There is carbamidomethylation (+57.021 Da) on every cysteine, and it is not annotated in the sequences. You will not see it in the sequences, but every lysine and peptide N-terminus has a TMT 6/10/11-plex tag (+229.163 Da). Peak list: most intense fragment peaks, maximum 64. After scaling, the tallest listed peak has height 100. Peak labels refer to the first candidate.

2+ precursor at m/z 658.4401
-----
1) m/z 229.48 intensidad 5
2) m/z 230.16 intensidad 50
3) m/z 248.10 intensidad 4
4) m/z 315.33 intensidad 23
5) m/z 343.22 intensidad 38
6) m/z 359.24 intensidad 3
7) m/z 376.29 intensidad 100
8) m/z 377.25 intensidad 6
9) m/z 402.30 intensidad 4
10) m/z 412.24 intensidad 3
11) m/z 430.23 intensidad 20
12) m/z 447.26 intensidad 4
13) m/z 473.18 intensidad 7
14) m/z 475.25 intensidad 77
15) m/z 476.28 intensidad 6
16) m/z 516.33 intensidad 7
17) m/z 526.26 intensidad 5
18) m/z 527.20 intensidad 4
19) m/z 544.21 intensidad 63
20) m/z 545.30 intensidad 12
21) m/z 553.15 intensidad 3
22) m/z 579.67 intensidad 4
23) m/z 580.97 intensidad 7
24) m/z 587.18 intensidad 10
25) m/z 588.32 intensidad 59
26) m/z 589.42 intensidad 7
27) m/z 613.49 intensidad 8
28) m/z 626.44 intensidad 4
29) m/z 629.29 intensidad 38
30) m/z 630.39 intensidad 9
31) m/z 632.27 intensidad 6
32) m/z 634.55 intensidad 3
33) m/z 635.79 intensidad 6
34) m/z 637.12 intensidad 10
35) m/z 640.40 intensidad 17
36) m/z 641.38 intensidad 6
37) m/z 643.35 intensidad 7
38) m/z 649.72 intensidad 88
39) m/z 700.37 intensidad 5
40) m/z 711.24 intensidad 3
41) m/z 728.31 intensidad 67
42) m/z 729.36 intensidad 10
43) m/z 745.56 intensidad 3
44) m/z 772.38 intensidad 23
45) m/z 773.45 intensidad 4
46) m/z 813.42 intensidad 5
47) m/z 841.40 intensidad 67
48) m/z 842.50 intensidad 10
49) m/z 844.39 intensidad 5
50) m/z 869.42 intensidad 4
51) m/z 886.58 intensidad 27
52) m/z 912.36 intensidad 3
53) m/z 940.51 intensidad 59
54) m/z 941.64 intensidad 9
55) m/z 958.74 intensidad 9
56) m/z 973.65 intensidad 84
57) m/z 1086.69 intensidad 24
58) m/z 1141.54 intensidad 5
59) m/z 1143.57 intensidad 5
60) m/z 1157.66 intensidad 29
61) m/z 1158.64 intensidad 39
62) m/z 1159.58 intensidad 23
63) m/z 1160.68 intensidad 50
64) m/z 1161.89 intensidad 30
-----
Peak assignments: y1 +K (376.29), y2 +V (475.25), y3 +L (588.32), y5 +LA (772.38), y6 +N (886.58), y7 +S (973.65), b1 +L (343.22), b2 +S (430.23), b3 +N (544.21), b5 +LA (728.31), b6 +L (841.40), b7 +V (940.51), y1-17 (359.24), y6-17 (869.42), b2-18 (412.24), b3-18 (526.26), b4-17 (640.40), b5-17 (711.24), a1 (315.33), a2 (402.30), a3 (516.33), a5 (700.37), a6 (813.42), prec-18^2 (649.72), y1+i (377.25), y2+i (476.28), b3+i (545.30), y3+i (589.42), b5+i (729.36), y5+i (773.45), b6+i (842.50), b7+i (941.64)
Assignment: LSNLALVK
Estimated confidence: near certain
Modified residues: only the fixed ones
Molecular formula: C55[13C]8H112N12[15N]2O15
Matched intensity: 69%
Bonds covered: 6 of 7
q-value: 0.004
Residues whose order the peaks leave open: L4-A5

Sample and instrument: The sample was taken from Homo sapiens. Sample details: material: cells (streptavidin-enriched proximity-labeled proteins); genotype: doxycycline-inducible AT1R-APEX overexpression; extract: biotin-streptavidin enrichment; method: TMT multiplexed labeling, Orbitrap. Digestion was done with trypsin. Fragmentation was done with CID. Expect fragment mass errors of up to 0.5 m/z.